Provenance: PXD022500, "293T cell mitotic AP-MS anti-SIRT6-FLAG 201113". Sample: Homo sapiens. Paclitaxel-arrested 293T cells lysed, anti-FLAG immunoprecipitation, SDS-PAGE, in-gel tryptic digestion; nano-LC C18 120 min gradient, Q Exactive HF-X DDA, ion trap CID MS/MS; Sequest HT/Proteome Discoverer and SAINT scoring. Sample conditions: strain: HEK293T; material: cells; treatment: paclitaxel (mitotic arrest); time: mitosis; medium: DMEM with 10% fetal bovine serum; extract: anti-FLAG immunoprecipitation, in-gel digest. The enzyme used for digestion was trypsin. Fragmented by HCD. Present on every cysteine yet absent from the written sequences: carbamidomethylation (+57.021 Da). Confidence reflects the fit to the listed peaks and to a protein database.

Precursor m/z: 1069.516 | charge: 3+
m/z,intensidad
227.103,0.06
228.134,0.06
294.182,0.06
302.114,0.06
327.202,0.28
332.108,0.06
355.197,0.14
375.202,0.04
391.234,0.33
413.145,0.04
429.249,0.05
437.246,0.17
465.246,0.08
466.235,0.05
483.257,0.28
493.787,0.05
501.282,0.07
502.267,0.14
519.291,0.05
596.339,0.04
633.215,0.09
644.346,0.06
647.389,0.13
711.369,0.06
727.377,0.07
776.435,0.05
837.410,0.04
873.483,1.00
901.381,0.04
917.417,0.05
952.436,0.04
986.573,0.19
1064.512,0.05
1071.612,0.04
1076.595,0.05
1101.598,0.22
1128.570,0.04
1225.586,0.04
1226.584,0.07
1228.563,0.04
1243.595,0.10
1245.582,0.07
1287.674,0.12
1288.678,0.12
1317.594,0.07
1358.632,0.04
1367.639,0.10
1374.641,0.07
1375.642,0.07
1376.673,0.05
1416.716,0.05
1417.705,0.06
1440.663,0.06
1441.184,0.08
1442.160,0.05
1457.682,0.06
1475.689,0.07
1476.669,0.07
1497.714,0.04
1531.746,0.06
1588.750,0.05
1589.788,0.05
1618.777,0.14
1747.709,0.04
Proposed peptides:
#1 VNLFTDFDKYMTISDEWDIPEKQPFK - 0.99
PTMs: none
Intensity explained: 77%
Bond coverage: 18 of 25
From protein: Eukaryotic translation initiation factor 3 subunit B (EIF3B, P55884)
Protein positions: 263-288
Organism: Homo sapiens
Measured neutral mass: 3205.526 Da
Order not shown by the fragments: V1-L3, F4-F7, K9-Y10, F25-K26
Peak identities: int(PE) at 227.103, int(NL) at 228.134, y2 at 294.182, int(WD) at 302.114, b3 at 327.202, int(SDE) at 332.108, int(PEK) at 355.197, int(NLF) at 375.202, y3 at 391.234, y7 2+ at 437.246, int(PEKQ) at 483.257, y8 2+ at 493.787, y4-H2O at 501.282, y4-NH3 at 502.267, y4 at 519.291, y10 2+ at 644.346, y5 at 647.389, int(PEKQPF) at 727.377, y6 at 776.435, b7 at 837.410, y7 at 873.483, b8 at 952.436, y8 at 986.573, y9 at 1101.598, b10-H2O at 1225.586, b10-NH3 at 1226.584, b10 at 1243.595, y10 at 1287.674, y10 isotope at 1288.678, y22-NH3 2+ at 1358.632, b11 at 1374.641, b11 isotope at 1375.642, y11 at 1416.716, y23 2+ at 1440.663, b12-H2O at 1457.682, b12 at 1475.689, y12 at 1531.746, y13 at 1618.777